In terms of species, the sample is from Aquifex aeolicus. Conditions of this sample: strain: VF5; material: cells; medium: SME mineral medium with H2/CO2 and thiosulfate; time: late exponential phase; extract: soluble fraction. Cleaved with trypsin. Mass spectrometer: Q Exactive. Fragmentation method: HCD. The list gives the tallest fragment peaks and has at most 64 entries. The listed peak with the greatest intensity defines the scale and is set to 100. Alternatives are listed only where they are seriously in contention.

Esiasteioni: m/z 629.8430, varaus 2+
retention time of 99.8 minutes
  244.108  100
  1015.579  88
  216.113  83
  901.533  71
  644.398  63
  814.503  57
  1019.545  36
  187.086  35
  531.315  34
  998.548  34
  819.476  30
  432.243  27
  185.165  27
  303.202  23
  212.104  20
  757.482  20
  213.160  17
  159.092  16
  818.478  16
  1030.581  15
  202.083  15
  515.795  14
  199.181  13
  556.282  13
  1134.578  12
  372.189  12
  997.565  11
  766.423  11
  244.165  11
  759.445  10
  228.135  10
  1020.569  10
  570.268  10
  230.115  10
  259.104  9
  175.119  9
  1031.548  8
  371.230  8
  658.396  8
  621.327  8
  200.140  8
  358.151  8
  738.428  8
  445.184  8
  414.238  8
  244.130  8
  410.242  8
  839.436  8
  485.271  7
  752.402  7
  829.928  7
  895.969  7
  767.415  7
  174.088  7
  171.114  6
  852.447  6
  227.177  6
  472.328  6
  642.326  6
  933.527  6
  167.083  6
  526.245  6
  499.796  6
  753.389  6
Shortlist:
1. GWNSGIIVEGVK (99%)
PTMs: none
Monoisotopic mass: 1257.6717 Da
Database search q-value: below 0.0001
Organism: Aquifex aeolicus
Observed mass: 1257.671 Da
Residues whose order the peaks leave open: G1-W2, G10-K12
Fragment assignments:
- 303.20: y3 +GVK
- 432.24: y4 +E
- 531.32: y5 +V
- 644.40: y6 +I
- 757.48: y7 +I
- 814.50: y8 +G
- 901.53: y9 +S
- 1015.58: y10 +N
- 244.11: b2 +GW
- 358.15: b3 +N
- 445.18: b4 +S
- 414.24: y4-H2O
- 997.57: y10-H2O
- 998.55: y10-NH3
- 216.11: a2
- 621.33: prec-NH3^2
- 171.11: GI internal
- 174.09: NS-CO internal
- 185.17: IV-CO internal
- 199.18: II-CO internal
- 202.08: NS internal
- 213.16: IV internal
- 227.18: II internal
- 259.10: NSG internal
- 371.23: SGII internal
- 372.19: NSGI internal
- 159.09: W immonium